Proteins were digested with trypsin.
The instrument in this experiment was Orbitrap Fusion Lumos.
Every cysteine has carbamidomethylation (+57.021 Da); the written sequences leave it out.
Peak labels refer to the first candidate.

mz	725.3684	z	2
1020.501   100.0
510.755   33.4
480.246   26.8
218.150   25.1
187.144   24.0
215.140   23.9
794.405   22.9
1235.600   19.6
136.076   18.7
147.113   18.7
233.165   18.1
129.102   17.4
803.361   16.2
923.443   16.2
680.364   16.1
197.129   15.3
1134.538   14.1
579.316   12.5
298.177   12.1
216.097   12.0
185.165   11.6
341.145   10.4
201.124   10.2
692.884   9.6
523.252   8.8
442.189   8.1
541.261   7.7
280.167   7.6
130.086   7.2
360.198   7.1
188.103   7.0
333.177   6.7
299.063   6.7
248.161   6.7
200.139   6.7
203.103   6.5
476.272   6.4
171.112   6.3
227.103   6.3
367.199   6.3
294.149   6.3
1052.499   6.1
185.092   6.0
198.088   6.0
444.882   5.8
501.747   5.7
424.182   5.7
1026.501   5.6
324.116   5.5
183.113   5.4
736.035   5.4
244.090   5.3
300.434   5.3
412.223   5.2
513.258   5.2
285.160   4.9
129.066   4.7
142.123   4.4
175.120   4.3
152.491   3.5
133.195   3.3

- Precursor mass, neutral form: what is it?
  It comes to 1448.722 Da, via (m/z − 1.00728) × 2.

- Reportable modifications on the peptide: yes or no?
  No.

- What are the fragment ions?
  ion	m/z
y9+	1020.501
y9++	510.755
y4+	480.246
y2+	218.150
a2+	187.144
b2+	215.140
y7+	794.405
y11+	1235.600
y1+	147.113
y1-H2O+	129.102
y8+	923.443
y6+	680.364
b2-H2O+	197.129
y10+	1134.538
y5+	579.316
b3-H2O+	298.177
TN internal	216.097
NPE internal	341.145
y2-NH3+	201.124
PENTV internal	541.261
y1-NH3+	130.086
TN-CO internal	188.103
y3+	333.177
y2-H2O+	200.139
TT internal	203.103
PE internal	227.103
TT-H2O internal	185.092
TN-H2O internal	198.088
y9-H2O++	501.747
b4-H2O+	412.223

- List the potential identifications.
  LTTNPENTVFDAK
Confidence in the match: 0.99
Also possible: nothing close

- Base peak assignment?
  m/z 1020.501: y9+, the last 9 residues (PENTVFDAK), charge 1+.

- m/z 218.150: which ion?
  Peak m/z 218.150 -> y2+: the last 2 residues (AK), charge 1+.

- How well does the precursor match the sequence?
  From the calculated m/z, 725.3646, an error of +5.2 ppm follows.

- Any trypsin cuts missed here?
  Missed cleavages: none.